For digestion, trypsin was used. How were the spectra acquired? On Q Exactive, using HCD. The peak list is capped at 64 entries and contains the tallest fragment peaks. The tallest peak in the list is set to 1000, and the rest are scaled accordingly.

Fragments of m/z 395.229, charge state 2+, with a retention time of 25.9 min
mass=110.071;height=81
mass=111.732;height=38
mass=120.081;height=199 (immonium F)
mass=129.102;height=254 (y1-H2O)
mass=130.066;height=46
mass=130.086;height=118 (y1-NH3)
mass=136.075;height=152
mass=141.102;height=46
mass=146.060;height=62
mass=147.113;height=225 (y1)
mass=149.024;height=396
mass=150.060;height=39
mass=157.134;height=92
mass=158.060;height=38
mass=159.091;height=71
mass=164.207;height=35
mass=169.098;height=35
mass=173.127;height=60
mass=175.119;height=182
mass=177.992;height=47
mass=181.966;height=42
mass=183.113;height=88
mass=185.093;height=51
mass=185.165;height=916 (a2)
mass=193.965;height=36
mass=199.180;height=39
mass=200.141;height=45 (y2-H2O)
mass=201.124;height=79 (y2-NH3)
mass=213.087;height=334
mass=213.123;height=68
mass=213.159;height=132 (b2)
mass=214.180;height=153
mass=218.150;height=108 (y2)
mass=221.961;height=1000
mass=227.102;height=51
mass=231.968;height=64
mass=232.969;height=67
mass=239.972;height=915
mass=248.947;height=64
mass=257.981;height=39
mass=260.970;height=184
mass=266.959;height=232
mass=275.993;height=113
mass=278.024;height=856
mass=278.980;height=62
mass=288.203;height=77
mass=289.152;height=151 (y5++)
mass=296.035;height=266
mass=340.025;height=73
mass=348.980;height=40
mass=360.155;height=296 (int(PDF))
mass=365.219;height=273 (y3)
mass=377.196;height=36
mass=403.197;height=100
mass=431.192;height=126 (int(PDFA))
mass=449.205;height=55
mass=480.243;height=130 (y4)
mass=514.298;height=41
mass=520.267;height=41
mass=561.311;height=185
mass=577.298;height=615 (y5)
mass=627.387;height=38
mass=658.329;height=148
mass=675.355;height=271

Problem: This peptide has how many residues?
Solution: It contains 7 residues.

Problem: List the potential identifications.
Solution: IVPDFAK, probability 98%

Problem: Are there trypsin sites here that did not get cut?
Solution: No.

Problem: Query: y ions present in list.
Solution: y1, y2, y3, y4 and y5.

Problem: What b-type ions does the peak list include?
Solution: b2.

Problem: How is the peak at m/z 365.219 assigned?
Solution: That's y3 at m/z 365.219, in other words the last 3 residues (FAK), charge 1+.